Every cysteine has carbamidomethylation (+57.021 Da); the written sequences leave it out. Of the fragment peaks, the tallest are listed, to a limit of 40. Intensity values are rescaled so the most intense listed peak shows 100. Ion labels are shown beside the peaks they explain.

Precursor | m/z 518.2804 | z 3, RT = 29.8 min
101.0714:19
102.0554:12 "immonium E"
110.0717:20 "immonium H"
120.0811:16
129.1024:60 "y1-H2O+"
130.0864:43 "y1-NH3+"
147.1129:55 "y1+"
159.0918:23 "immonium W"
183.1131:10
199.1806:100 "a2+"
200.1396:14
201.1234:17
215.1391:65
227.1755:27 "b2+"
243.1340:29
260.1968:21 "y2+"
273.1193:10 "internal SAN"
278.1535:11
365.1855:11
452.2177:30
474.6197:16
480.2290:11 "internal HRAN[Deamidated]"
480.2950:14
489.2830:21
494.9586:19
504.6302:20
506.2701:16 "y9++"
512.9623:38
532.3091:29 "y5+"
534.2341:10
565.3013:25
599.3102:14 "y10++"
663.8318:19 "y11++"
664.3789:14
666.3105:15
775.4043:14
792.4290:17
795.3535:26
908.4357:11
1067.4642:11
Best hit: LLEWHRAN[Deamidated]SANLK
Posterior probability: 90%
Mods: deamidation on N8
Elemental formula: C69H109N21O20
Calculated mass: 1551.8158 Da
Intensity explained: 48%
Bonds covered: 6 of 12
Measured neutral mass: 1551.819 Da

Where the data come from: Source organism: Mus musculus. Sample details: fraction: SAX fraction pH 3. The proteins underwent trypsin digestion. Peptide fragmentation: HCD.